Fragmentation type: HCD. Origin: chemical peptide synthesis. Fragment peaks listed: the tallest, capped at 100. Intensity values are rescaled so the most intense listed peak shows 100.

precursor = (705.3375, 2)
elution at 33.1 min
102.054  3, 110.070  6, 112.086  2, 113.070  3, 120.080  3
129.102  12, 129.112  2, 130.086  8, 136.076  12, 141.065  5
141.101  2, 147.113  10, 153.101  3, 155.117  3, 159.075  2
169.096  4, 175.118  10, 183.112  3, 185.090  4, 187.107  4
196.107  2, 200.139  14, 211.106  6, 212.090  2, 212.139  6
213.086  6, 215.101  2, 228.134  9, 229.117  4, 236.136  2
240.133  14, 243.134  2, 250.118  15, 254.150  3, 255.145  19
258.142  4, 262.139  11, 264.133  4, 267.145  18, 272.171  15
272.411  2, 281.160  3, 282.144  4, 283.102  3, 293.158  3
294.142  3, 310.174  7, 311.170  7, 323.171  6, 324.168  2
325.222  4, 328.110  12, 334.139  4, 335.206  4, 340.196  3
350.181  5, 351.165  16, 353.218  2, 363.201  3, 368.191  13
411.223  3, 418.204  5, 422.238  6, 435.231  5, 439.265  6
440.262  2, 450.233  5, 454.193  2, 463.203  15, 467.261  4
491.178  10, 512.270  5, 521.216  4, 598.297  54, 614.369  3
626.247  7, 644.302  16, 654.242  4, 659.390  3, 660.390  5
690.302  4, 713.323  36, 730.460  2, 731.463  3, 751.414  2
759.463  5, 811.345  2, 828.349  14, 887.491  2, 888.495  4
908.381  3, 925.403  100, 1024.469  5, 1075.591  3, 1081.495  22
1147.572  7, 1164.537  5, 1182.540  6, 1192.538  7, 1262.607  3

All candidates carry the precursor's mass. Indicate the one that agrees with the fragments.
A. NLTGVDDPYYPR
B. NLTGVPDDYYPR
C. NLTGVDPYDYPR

(B)
The number of matched b and y ions is 10 for A, 12 for B and 10 for C.

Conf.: firm
Fragment annotation: y1 (175.118); y2 (272.171); y3 (435.231); y4 (598.297); y5 (713.323); y6 (828.349); y7 (925.403); y7²⁺ (463.203); y8 (1024.469); y9 (1081.495); y10 (1182.540); b2 (228.134); y2-NH3 (255.145); y3-NH3 (418.204); y7-NH3 (908.381); y10-H2O (1164.537); b2-NH3 (211.106); b3-H2O (311.170); b4-H2O (368.191); b5-H2O (467.261); a2 (200.139); int TG-H2O (141.065); int TG (159.075); int PD-CO (185.090); int PD (213.086); int TGV-H2O (240.133); int GVP (254.150); int TGV (258.142); int PDD (328.110); int PDDY (491.178); int PDDYY (654.242); immonium R-NH3 (112.086); immonium R (129.112); immonium Y (136.076)